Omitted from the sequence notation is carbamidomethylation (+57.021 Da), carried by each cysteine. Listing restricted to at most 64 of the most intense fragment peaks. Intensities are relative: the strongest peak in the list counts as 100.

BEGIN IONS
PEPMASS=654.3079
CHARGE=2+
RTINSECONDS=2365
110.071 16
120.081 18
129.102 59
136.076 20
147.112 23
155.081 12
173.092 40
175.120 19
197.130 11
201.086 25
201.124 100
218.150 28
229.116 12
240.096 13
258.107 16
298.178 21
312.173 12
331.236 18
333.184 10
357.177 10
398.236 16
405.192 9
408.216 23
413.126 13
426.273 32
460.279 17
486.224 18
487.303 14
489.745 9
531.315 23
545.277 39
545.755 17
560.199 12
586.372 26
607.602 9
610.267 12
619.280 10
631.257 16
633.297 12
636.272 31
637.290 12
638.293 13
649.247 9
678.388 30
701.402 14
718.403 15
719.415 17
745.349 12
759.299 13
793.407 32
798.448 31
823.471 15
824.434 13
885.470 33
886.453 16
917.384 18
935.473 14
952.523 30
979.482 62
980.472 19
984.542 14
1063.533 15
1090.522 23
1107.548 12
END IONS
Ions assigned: 147.112: y1 +K | 218.150: y2 +A | 331.236: y3 +L | 460.279: y4 +E | 531.315: y5 +A | 678.388: y6 +F | 793.407: y7 +D | 979.482: y9 +GE | 1107.548: y10 +Q | 201.086: b2 +AE | 129.102: y1-H2O | 201.124: y2-NH3 | 1090.522: y10-NH3 | 545.755: y10-NH3^2 | 610.267: y11-NH3^2 | 759.299: b7-H2O | 173.092: a2 | 120.081: immonium F
Best match: AEQGEDFAELAK
Match confidence: 0.99
Calculated monoisotopic mass: 1306.6041 Da
Matched intensity: 42%
Bond coverage: 9 of 11
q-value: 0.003
Measured neutral mass: 1306.601 Da

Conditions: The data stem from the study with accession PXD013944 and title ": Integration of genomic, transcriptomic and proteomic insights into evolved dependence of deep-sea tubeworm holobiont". Sample details: organism: Paraescarpia echinospica with endosymbiont; material: trophosome; setting: deep-sea cold seep. The proteins were cleaved with trypsin. The peptides were measured on LTQ Orbitrap.